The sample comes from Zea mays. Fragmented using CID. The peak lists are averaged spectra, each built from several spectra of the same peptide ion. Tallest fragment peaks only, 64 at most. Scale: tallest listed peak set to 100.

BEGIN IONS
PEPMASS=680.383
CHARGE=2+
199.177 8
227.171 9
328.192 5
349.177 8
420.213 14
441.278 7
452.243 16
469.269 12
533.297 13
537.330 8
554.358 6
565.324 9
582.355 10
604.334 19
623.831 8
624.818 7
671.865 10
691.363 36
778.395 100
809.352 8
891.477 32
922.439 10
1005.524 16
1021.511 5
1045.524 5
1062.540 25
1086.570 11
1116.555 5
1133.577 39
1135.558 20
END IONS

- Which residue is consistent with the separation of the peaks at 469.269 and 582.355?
  Taking the difference yields 113.086, in agreement with leucine or isoleucine (L/I), residue mass 113.084.

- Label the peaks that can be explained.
  349.18 y3+ +SSR, 420.21 y4+ +A, 533.30 y5+ +L, 604.33 y6+ +A, 691.36 y7+ +S, 778.40 y8+ +S, 891.48 y9+ +L, 1005.52 y10+ +N, 1062.54 y11+ +G, 1133.58 y12+ +A, 623.83 y13++ +L, 227.17 b2+ +LL, 469.27 b5+ +AGN, 582.36 b6+ +L, 1045.52 y11-NH3+, 1116.56 y12-NH3+, 452.24 b5-NH3+, 565.32 b6-NH3+, 199.18 a2+, 441.28 a5+, 554.36 a6+, 671.87 precursor-NH3++

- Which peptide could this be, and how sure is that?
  {"LLAGNLSSALASSR": 0.99}

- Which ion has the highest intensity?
  Peak at m/z 778.395, assigned y8+: the last 8 residues (SSALASSR), charge 1+.

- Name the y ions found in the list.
  y3, y4, y5, y6, y7, y8, y9, y10, y11, y12 and y13.